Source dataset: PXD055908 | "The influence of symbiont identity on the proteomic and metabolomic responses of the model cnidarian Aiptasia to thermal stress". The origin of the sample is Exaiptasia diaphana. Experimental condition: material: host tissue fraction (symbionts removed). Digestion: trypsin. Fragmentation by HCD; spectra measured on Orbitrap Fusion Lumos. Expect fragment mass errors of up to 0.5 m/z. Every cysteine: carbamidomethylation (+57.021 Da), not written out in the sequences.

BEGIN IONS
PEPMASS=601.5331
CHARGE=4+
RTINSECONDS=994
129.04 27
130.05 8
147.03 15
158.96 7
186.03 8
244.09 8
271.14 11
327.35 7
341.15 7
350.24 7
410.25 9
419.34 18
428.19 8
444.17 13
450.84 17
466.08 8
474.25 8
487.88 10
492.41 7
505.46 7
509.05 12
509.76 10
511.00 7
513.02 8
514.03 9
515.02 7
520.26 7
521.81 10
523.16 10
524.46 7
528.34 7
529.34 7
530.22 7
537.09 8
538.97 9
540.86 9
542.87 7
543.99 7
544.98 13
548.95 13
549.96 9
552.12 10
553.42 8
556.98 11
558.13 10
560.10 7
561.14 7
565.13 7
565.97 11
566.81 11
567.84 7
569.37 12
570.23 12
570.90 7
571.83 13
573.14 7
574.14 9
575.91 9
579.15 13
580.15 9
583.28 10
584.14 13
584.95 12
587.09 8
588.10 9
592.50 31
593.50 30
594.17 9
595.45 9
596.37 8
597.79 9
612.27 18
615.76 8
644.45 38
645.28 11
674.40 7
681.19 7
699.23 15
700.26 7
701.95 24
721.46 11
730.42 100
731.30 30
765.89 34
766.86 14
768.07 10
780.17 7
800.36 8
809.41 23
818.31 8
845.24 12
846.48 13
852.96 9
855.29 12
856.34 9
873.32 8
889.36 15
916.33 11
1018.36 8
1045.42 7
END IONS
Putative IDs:
1) KEDAPASSSAGDGGQEGGKEAGNGVK (firm, 98%)
Formula: C95H155N31O42
Monoisotopic mass: 2402.0946 Da
Mass error: +3.6 ppm
Matched intensity: 36%
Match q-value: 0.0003
Neutral mass: 2402.103 Da
Stretches of unproven order: K1-A4, G13-Q15, E16-K19, E20-A21, G22-V25
Peak assignments: 129.04 (y1-H2O+); 147.03 (y1+); 271.14 (b5++); 350.24 (b7++); 444.17 (b4+); 474.25 (y5+); 523.16 (b5-H2O+ or y11++); 587.09 (b13++ or y12++); 594.17 (b6-H2O+); 612.27 (b6+); 615.76 (y13++ or b14++); 644.45 (y14++); 674.40 (y7+); 681.19 (b7-H2O+); 699.23 (b7+); 700.26 (b7+ M+1); 701.95 (y15++); 730.42 (y16++); 765.89 (y17++); 809.41 (y18++); 852.96 (y19++); 855.29 (b9-H2O+); 873.32 (b9+); 916.33 (y10+ or a10+); 1045.42 (y11+)